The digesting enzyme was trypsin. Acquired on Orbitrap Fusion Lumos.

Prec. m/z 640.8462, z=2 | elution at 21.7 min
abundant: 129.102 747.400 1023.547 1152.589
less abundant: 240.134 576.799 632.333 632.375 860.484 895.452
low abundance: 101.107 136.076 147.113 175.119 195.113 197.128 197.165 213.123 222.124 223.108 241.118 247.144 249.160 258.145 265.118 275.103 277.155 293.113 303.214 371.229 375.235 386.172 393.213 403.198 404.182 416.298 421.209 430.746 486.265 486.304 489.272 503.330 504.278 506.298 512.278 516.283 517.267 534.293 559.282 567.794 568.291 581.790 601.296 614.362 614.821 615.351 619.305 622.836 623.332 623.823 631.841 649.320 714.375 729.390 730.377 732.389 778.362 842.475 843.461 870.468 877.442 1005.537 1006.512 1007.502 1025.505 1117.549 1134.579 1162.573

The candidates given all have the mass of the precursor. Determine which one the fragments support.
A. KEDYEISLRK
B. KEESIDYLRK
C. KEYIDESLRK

Candidate C: KEYIDESLRK. The counts of b and y ions that match are 12 for A, 10 for B and 19 for C.

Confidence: firm
Ions assigned:
147.11 → y1
303.21 → y2
416.30 → y3
503.33 → y4
632.38 → y5
747.40 → y6
860.48 → y7
430.75 → y7(2+)
1023.55 → y8
512.28 → y8(2+)
1152.59 → y9
576.80 → y9(2+)
258.15 → b2
421.21 → b3
534.29 → b4
649.32 → b5
778.36 → b6
1134.58 → b9
567.79 → b9(2+)
129.10 → y1-18
486.30 → y4-17
614.36 → y5-18
615.35 → y5-17
729.39 → y6-18
730.38 → y6-17
842.48 → y7-18
843.46 → y7-17
1005.54 → y8-18
1006.51 → y8-17
568.29 → y9-17(2+)
240.13 → b2-18
241.12 → b2-17
403.20 → b3-18
404.18 → b3-17
516.28 → b4-18
517.27 → b4-17
1117.55 → b9-17
559.28 → b9-17(2+)
101.11 → a1
393.21 → a3
506.30 → a4
631.84 → p-18(2+)
632.33 → p-17(2+)
249.16 → internal YI-28
265.12 → internal EY-28
275.10 → internal EY-18
277.16 → internal YI
293.11 → internal EY
486.27 → internal ESLR
136.08 → Imm-Y